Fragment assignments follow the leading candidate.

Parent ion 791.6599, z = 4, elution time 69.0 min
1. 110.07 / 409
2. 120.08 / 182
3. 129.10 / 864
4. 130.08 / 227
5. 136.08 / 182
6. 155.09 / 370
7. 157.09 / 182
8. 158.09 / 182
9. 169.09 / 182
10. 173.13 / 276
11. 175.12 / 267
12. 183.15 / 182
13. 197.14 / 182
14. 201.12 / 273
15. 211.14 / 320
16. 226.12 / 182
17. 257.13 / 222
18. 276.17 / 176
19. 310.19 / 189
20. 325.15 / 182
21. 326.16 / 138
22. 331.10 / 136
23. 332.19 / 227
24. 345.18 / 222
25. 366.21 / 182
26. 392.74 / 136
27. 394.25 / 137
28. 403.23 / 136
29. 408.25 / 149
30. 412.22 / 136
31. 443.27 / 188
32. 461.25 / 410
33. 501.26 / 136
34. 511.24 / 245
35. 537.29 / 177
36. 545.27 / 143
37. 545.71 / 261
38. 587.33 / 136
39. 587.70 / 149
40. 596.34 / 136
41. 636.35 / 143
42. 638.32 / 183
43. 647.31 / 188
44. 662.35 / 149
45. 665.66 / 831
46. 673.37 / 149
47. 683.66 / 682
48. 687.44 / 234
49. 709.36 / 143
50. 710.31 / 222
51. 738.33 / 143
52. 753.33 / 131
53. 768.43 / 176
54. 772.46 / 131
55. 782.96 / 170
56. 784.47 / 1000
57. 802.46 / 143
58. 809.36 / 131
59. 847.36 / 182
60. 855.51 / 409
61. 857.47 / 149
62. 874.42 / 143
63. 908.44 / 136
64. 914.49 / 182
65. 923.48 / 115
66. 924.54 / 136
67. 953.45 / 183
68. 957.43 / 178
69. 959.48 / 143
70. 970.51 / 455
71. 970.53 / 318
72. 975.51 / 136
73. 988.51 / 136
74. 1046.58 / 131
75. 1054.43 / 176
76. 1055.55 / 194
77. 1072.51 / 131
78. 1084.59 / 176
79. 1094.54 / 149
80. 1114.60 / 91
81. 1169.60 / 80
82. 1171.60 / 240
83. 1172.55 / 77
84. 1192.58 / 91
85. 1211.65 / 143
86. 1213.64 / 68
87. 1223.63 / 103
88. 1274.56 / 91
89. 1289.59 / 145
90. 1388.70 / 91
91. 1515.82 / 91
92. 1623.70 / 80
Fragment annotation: 175.12 y(1)+ | 461.25 y(4)+ | 784.47 y(7)+ | 392.74 y(7)++ | 855.51 y(8)+ | 970.53 y(9)+ | 975.51 b(18)++ | 158.09 y(1)-NH3+ | 1055.55 y(20)-H2O++ | 211.14 b(2)-NH3+ | 1172.55 b(11)-H2O+ | 874.42 b(16)-NH3++ | 110.07 immonium H | 120.08 immonium F
Top candidate: KVVEEAENHPGAFKLDGQMIDAPLISQAR
Match probability: 60%
Neutral mass: 3162.610 Da

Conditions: The sample is from Corynebacterium glutamicum ATCC 13032. Recorded for this sample: strain: ATCC 13032; genotype: wild type; material: cells; medium: glucose minimal medium; time: late exponential phase; treatment: regular iron; dose: 36 µM iron. The peptides come from proteins digested with trypsin. Instrument for these spectra: TripleTOF 6600.